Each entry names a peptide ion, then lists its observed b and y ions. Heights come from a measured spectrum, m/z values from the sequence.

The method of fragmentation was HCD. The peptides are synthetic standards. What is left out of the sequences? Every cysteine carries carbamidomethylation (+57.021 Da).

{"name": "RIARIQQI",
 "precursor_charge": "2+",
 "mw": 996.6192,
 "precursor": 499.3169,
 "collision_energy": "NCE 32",
 "peaks": [[132.102,0.27,"y1"],[249.169,0.33,"b4^2"],[260.160,0.25,"y2"],[270.192,0.19,"b2"],[305.711,0.15,"b5^2"],[341.230,0.18,"b3"],[369.740,0.61,"b6^2"],[433.770,0.55,"b7^2"],[497.331,0.07,"b4"],[610.415,0.25,"b5"],[657.404,0.06,"y5"],[728.441,0.88,"y6"],[738.473,0.10,"b6"],[841.525,1.00,"y7"]]}

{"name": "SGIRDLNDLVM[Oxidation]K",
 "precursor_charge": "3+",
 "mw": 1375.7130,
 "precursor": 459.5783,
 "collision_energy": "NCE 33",
 "peaks": [[145.061,0.22,"b2"],[147.113,0.28,"y1"],[197.112,0.02,"y3^2"],[207.627,0.01,"b4^2"],[253.654,0.03,"y4^2"],[258.145,0.03,"b3"],[265.140,0.15,"b5^2"],[294.148,0.94,"y2"],[311.167,0.01,"y5^2"],[321.682,0.03,"b6^2"],[378.704,0.06,"b7^2"],[393.217,1.00,"y3"],[414.246,0.09,"b4"],[436.217,0.13,"b8^2"],[506.301,0.30,"y4"],[529.273,0.56,"b5"],[560.295,0.08,"y9^2"],[616.837,0.10,"y10^2"],[621.328,0.29,"y5"],[642.357,0.42,"b6"],[645.348,0.14,"y11^2"],[735.371,0.09,"y6"],[756.400,0.18,"b7"],[871.427,0.50,"b8"],[984.511,0.03,"b9"]]}

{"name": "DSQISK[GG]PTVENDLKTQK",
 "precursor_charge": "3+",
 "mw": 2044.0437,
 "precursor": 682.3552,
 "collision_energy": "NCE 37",
 "peaks": [[147.113,0.15,"y1"],[203.066,0.26,"b2"],[275.171,0.10,"y2"],[309.203,0.04,"y5^2"],[331.125,0.42,"b3"],[376.219,0.42,"y3"],[423.738,0.07,"y7^2"],[444.209,0.13,"b4"],[488.259,0.03,"y8^2"],[504.314,0.33,"y4"],[531.241,0.04,"b5"],[537.793,0.03,"y9^2"],[588.317,0.07,"y10^2"],[617.398,0.35,"y5"],[636.843,0.40,"y11^2"],[732.425,0.18,"y6"],[757.912,0.09,"y12^2"],[773.379,0.03,"b6"],[846.468,0.36,"y7"],[975.511,0.44,"y8"],[1074.579,0.20,"y9"],[1175.627,0.15,"y10"],[1272.679,1.00,"y11"]]}

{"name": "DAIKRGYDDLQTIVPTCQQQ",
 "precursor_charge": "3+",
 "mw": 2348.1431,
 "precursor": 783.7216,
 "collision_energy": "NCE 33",
 "peaks": [[147.076,1.00,"y1"],[187.071,0.15,"b2"],[275.135,0.25,"y2"],[300.155,0.10,"b3"],[403.194,0.06,"y3"],[460.235,0.05,"b8^2"],[517.749,0.24,"b9^2"],[563.224,0.06,"y4"],[574.291,0.13,"b10^2"],[584.352,0.05,"b5"],[638.320,0.36,"b11^2"],[688.844,0.54,"b12^2"],[761.325,0.58,"y6"],[794.920,0.23,"b14^2"],[804.436,0.06,"b7"],[860.393,0.15,"y7"],[919.463,0.13,"b8"],[1034.490,0.18,"b9"],[1147.574,0.10,"b10"],[1275.633,0.07,"b11"],[1376.680,0.02,"b12"],[1489.765,0.04,"b13"],[1588.833,0.05,"b14"]]}

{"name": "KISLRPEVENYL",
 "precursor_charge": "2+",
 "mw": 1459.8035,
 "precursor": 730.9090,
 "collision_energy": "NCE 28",
 "peaks": [[132.102,0.06,"y1"],[242.186,0.13,"b2"],[295.165,0.39,"y2"],[409.208,0.07,"y3"],[462.287,0.04,"b8^2"],[526.809,0.15,"b9^2"],[583.830,0.97,"b10^2"],[598.404,0.20,"b5"],[665.362,1.00,"b11^2"],[824.499,0.10,"b7"],[863.415,0.07,"y7"],[923.567,0.18,"b8"],[1019.516,0.05,"y8"],[1052.610,0.28,"b9"],[1132.600,0.04,"y9"],[1166.653,0.52,"b10"],[1219.632,0.47,"y10"],[1329.716,0.03,"b11"],[1332.716,0.14,"y11"]]}

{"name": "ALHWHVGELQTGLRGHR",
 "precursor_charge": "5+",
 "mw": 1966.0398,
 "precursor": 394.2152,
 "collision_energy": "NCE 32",
 "peaks": [[175.119,0.69,"y1"],[185.128,0.09,"b2"],[232.474,0.02,"y6^3"],[254.637,0.03,"b4^2"],[263.154,0.03,"y4^2"],[266.156,0.02,"y7^3"],[312.178,0.06,"y2"],[319.696,0.08,"y5^2"],[322.187,0.26,"b3"],[323.166,0.11,"b5^2"],[348.207,0.73,"y6^2"],[369.199,0.26,"y3"],[372.701,0.09,"b6^2"],[398.730,1.00,"y7^2"],[401.211,0.27,"b7^2"],[462.760,0.08,"y8^2"],[465.733,0.59,"b8^2"],[487.267,0.02,"y13^3"],[508.267,0.26,"b4"],[519.302,0.02,"y9^2"],[522.275,0.11,"b9^2"],[525.300,0.01,"y4"],[586.304,0.01,"b10^2"],[612.334,0.04,"y11^2"],[645.326,0.28,"b5"],[744.394,0.07,"b6"],[801.415,0.04,"b7"],[930.458,0.12,"b8"]]}

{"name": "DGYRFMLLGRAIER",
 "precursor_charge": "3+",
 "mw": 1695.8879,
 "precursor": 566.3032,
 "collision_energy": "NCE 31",
 "peaks": [[175.119,1.00,"y1"],[603.345,1.00,"y10^2"],[761.895,1.00,"b13^2"]]}

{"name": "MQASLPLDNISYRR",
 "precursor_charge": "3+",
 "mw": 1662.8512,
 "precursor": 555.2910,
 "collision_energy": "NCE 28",
 "peaks": [[175.119,0.01,"y1"],[260.106,0.18,"b2"],[331.143,0.04,"b3"],[404.725,0.09,"y6^2"],[567.307,0.29,"y9^2"],[623.849,0.06,"y10^2"],[667.365,0.28,"y11^2"],[702.883,1.00,"y12^2"],[766.913,0.13,"y13^2"],[808.442,0.01,"y6"]]}